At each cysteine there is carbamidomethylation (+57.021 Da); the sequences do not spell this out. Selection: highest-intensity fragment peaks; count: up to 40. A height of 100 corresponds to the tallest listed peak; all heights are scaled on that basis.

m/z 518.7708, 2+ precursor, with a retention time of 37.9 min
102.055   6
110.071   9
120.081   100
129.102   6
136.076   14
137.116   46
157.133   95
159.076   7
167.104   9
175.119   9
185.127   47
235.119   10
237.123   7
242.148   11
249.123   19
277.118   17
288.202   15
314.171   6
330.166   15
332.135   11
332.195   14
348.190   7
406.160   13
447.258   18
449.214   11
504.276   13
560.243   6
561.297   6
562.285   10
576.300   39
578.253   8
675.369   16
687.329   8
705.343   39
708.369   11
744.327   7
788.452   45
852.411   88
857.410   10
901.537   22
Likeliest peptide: AIFEEVYR(+10) - 99%
Modified residues: a heavy SILAC label on R8; Share of listed intensity explained: 62%; From protein: WD repeat-containing protein 76 (WDR76, Q9H967); Neutral mass: 1035.527 Da; Order taken from the database: A1-I2
What each peak is: y2 = 348.19; y3 = 447.26; y4 = 576.30; y5 = 705.34; b2 = 185.13; b3 = 332.20; b7 = 852.41; y5-H2O = 687.33; a2 = 157.13; int. FE-CO = 249.12; int. FE = 277.12; int. FEE = 406.16; imm(E) = 102.06; imm(F) = 120.08; imm(Y) = 136.08

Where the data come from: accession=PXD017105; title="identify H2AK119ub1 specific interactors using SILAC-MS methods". The material is from Homo sapiens. Sample details: strain: HEK293T; material: nuclear extract pull-down; extract: mononucleosome pull-down, in-gel digest; bait: H2AK119ub1 mononucleosome and unmodified H2A mononucleosome mixed. Digestion protease: trypsin. Fragmentation by HCD; spectra measured on Q Exactive.